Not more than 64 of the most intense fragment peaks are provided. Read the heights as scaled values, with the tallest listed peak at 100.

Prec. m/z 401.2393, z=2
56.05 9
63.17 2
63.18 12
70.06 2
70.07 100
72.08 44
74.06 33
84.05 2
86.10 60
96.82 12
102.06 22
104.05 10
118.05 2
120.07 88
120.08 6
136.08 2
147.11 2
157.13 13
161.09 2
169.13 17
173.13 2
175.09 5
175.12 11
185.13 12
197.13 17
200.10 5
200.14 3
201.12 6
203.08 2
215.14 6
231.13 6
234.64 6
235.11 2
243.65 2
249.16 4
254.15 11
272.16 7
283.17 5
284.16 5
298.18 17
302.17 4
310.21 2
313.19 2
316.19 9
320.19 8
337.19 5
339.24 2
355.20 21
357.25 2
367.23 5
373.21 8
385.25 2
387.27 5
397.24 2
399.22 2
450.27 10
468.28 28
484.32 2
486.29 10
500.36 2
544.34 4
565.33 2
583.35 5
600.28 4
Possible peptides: {"IASITPVT": 0.99}
Precursor mass error: -0.4 ppm | Share of listed intensity explained: 73% | Bonds covered: 6 of 7 | Residues whose order the peaks leave open: I1-A2
Identified fragments:
56.05 9 unassigned
63.17 2 unassigned
63.18 12 unassigned
70.06 2 unassigned
70.07 100 immonium P
72.08 44 immonium V
74.06 33 immonium T
84.05 2 unassigned
86.10 60 immonium L/I
96.82 12 unassigned
102.06 22 y1-H2O
104.05 10 unassigned
118.05 2 unassigned
120.07 88 y1
120.08 6 unassigned
136.08 2 unassigned
147.11 2 unassigned
157.13 13 a2
161.09 2 unassigned
169.13 17 internal PV-CO
173.13 2 unassigned
175.09 5 unassigned
175.12 11 unassigned
185.13 12 b2
197.13 17 internal PV
200.10 5 unassigned
200.14 3 unassigned
201.12 6 y2-H2O
203.08 2 unassigned
215.14 6 internal IT
231.13 6 unassigned
234.64 6 unassigned
235.11 2 unassigned
243.65 2 unassigned
249.16 4 unassigned
254.15 11 b3-H2O
272.16 7 b3
283.17 5 unassigned
284.16 5 internal SIT-H2O
298.18 17 y3-H2O
302.17 4 internal SIT
310.21 2 unassigned
313.19 2 unassigned
316.19 9 y3
320.19 8 unassigned
337.19 5 unassigned
339.24 2 unassigned
355.20 21 unassigned
357.25 2 a4
367.23 5 b4-H2O
373.21 8 unassigned
385.25 2 b4
387.27 5 unassigned
397.24 2 unassigned
399.22 2 y4-H2O
450.27 10 unassigned
468.28 28 b5-H2O
484.32 2 unassigned
486.29 10 b5
500.36 2 unassigned
544.34 4 unassigned
565.33 2 b6-H2O
583.35 5 b6
600.28 4 unassigned

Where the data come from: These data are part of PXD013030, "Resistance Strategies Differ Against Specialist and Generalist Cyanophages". The peptides result from digestion with trypsin. The measurements used Q Exactive as the mass spectrometer and HCD for fragmentation.